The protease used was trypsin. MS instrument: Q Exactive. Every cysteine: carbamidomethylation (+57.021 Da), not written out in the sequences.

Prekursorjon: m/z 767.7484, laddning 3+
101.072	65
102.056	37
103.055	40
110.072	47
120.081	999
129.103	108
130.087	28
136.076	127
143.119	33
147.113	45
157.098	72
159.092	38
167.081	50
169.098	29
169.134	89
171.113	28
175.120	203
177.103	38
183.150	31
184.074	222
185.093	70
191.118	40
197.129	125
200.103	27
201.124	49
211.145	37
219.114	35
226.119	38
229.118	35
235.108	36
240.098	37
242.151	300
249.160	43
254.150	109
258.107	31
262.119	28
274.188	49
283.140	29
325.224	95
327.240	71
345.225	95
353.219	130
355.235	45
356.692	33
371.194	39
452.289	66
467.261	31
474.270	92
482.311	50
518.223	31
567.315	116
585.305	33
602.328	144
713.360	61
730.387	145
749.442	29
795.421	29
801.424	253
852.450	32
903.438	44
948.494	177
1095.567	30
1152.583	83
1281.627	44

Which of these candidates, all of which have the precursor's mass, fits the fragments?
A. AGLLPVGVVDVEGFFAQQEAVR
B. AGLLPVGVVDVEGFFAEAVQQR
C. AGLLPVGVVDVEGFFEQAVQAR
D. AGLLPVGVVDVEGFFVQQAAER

Option A. Matched b and y ions stand at 14 for A, 10 for B, 9 for C and 9 for D.

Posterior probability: 0.99
Ion assignments: 101.072 -> a2, 102.056 -> imm(E), 120.081 -> imm(F), 129.103 -> internal VG-CO, 143.119 -> internal GL-CO, 157.098 -> internal VG, 169.134 -> internal PV-CO, 171.113 -> internal GL, 175.120 -> y1, 183.150 -> internal LP-CO, 191.118 -> internal FA-CO, 197.129 -> internal PV, 200.103 -> internal AQ, 201.124 -> internal VE-CO, 211.145 -> internal LP, 219.114 -> internal FA, 229.118 -> internal VE, 240.098 -> internal QE-H2O, 242.151 -> b3, 254.150 -> internal PVG, 258.107 -> internal QE, 274.188 -> y2, 327.240 -> a4, 345.225 -> y3, 353.219 -> internal PVGV, 355.235 -> b4, 356.692 -> y6-H2O 2+, 371.194 -> internal GVVD, 452.289 -> b5, 474.270 -> y4, 567.315 -> internal PVGVVD, 585.305 -> y5-NH3, 602.328 -> y5, 713.360 -> y6-NH3, 730.387 -> y6, 801.424 -> y7, 948.494 -> y8, 1095.567 -> y9, 1152.583 -> y10, 1281.627 -> y11